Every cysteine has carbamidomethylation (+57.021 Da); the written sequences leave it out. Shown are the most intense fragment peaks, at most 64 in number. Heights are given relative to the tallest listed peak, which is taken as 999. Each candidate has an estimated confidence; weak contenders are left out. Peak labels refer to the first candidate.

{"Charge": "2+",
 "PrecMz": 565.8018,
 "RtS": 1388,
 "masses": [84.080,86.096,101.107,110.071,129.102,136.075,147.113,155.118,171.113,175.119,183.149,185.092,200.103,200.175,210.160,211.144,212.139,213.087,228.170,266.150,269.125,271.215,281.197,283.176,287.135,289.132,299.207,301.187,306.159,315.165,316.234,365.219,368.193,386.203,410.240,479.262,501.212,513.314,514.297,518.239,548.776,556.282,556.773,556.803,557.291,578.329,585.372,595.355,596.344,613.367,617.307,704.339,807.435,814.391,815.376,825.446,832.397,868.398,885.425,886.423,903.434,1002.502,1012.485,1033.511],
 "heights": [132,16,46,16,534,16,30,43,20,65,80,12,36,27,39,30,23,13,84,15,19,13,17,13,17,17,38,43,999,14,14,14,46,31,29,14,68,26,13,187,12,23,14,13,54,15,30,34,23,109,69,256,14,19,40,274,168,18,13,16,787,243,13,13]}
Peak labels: {"y1 +R": 175.12, "y2 +M": 306.16, "y4 +PD": 518.24, "y5 +V": 617.31, "y6 +S": 704.34, "y7 +Q": 832.40, "y8 +A": 903.43, "y9 +V": 1002.50, "b2 +KV": 228.17, "b3 +A": 299.21, "b5 +QS": 514.30, "b6 +V": 613.37, "b8 +PD": 825.45, "y2-NH3": 289.13, "y4-NH3": 501.21, "y7-H2O": 814.39, "y7-NH3": 815.38, "y8-H2O": 885.43, "b2-H2O": 210.16, "b2-NH3": 211.14, "b3-H2O": 281.20, "b4-NH3": 410.24, "b6-H2O": 595.36, "b6-NH3": 596.34, "b8-H2O": 807.44, "a1": 101.11, "a2": 200.18, "a3": 271.22, "a6": 585.37, "precursor-H2O^2": 556.80, "precursor-NH3^2": 557.29, "int(VA)": 171.11, "int(PD-CO)": 185.09, "int(AQ)": 200.10, "int(PD)": 213.09, "int(AQS-H2O)": 269.13, "int(AQS)": 287.14, "int(QSV)": 315.17, "int(VAQS)": 386.20, "Imm-K-NH3": 84.08}
Suggested sequence: KVAQSVPDMR
Match confidence: 99%
Modified residues: none | Calculated mass: 1129.5914 Da | Intensity explained: 79% | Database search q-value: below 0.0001 | Protein: tRNA-2-methylthio-N(6)-dimethylallyladenosine synthase (miaB, A0A2D3LI31) | Residues: 246-255 | Taxon: Prevotella intermedia | Observed mass: 1129.589 Da | Order taken from the database: P7-D8

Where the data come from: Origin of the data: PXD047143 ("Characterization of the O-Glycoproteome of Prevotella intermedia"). The sample comes from Prevotella intermedia ATCC 25611 = DSM 20706. Recorded for this sample: strain: ATCC 25611. Protein cleavage by trypsin. The mass spectrometer used for acquisition was Orbitrap Fusion Lumos.